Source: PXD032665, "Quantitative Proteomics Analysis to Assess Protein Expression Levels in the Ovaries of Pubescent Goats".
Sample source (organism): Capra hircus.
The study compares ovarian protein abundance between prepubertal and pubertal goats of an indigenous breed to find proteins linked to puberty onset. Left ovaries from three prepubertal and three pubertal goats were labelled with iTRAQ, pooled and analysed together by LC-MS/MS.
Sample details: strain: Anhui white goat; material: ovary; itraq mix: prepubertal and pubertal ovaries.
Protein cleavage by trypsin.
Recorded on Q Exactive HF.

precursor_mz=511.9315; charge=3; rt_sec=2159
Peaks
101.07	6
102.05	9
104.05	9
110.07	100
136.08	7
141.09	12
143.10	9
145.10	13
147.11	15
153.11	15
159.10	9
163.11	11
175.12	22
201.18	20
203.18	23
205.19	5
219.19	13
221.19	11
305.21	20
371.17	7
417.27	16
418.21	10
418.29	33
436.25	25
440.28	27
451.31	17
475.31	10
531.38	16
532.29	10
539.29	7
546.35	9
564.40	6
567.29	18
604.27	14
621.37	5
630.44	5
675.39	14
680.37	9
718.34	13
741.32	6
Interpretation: (itraq8)-MMLIHADQDR
Match confidence: secure
Modifications: an iTRAQ 8-plex tag on the N-terminus; Formula: C57[13C]7H108N19[15N]O19S2; Precursor error: -1.3 ppm; Intensity explained: 38%; Bonds covered: 7 of 9; From protein: Coatomer subunit beta (COPB1, A0A452EUP0); Protein positions: 195-204; Neutral mass: 1532.773 Da; Peptide ends: one end was not made by the enzyme
Peaks accounted for:
* 110.07 = Imm-H
* 436.25 = b1
* 175.12 = y1
* 567.29 = b2
* 604.27 = y5
* 418.21 = y3
* 680.37 = b3
* 104.05 = Imm-M
* 371.17 = y6²⁺
* 539.29 = a2
* 741.32 = y6
* 101.07 = Imm-Q